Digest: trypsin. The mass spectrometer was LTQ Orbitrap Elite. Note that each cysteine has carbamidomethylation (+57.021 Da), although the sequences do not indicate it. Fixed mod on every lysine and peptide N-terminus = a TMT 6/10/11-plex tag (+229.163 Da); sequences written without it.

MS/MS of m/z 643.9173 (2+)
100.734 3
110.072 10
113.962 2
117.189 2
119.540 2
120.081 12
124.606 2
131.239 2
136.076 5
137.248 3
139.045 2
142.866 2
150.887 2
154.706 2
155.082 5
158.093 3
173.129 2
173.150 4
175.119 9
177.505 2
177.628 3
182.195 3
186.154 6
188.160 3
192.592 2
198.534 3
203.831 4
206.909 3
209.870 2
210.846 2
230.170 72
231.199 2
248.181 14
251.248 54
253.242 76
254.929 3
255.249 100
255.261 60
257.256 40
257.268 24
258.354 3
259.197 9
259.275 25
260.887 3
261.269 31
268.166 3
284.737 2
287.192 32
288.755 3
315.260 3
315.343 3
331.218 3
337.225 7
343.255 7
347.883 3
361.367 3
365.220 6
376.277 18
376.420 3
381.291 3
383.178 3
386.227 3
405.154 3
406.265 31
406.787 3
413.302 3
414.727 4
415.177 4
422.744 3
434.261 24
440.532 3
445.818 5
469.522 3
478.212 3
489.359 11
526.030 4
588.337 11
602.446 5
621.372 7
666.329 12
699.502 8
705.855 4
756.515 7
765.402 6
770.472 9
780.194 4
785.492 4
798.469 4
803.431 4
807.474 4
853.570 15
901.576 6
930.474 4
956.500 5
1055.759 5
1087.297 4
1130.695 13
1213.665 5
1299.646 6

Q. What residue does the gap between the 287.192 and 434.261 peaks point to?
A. The spacing comes out at 147.069. That corresponds to phenylalanine (F), residue mass 147.068.

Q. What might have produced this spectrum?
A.
1. GFPGPLIK [very strong, 99%]

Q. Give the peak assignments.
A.
120.081,imm. F
230.170,cleaved tag
259.197,a1
287.192,b1
376.277,y1
406.265,a2
434.261,b2
489.359,y2
588.337,b4
602.446,y3
699.502,y4
756.515,y5
770.472,a6
798.469,b6
853.570,y6

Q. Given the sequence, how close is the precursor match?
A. Error +2.8 ppm vs. calculated m/z 643.9155.

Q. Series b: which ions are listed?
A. b1, b2, b4 and b6.